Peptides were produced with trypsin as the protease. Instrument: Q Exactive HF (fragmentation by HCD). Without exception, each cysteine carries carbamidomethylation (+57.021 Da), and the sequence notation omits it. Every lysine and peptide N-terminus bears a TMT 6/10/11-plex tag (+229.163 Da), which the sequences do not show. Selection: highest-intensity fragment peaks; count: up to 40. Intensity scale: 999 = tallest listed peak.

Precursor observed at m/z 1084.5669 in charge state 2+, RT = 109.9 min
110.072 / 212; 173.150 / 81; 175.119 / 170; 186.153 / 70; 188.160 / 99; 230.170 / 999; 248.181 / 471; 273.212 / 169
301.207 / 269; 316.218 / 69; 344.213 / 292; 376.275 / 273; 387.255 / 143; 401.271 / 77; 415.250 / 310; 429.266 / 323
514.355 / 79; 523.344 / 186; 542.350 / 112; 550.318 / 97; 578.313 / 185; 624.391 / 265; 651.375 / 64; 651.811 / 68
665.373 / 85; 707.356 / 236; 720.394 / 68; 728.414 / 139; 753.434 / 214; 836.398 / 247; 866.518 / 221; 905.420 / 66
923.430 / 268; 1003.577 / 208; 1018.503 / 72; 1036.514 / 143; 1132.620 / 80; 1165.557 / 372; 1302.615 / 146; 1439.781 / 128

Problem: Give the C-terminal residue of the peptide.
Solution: Lysine, K.

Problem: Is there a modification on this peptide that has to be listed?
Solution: None to report.

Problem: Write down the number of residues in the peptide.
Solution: Residue count: 14.

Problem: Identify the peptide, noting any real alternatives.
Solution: NAYEESLEHLETFK, secure

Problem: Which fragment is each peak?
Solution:
110.072 → immonium H
230.170 → whole tag
316.218 → a1
344.213 → b1
376.275 → y1
387.255 → a2
415.250 → b2
523.344 → y2
550.318 → a3
578.313 → b3
624.391 → y3
651.811 → b9^2
707.356 → b4
753.434 → y4
836.398 → b5
866.518 → y5
905.420 → b6-H2O
923.430 → b6
1003.577 → y6
1018.503 → b7-H2O
1036.514 → b7
1132.620 → y7
1165.557 → b8
1302.615 → b9

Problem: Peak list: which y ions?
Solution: y1, y2, y3, y4, y5, y6 and y7.

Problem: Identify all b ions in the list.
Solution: b1, b2, b3, b4, b5, b6, b7, b8 and b9.

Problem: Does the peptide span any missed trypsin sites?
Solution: It has none.

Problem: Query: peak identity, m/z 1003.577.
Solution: At m/z 1003.577: y6, corresponding to the last 6 residues (HLETFK), charge 1+.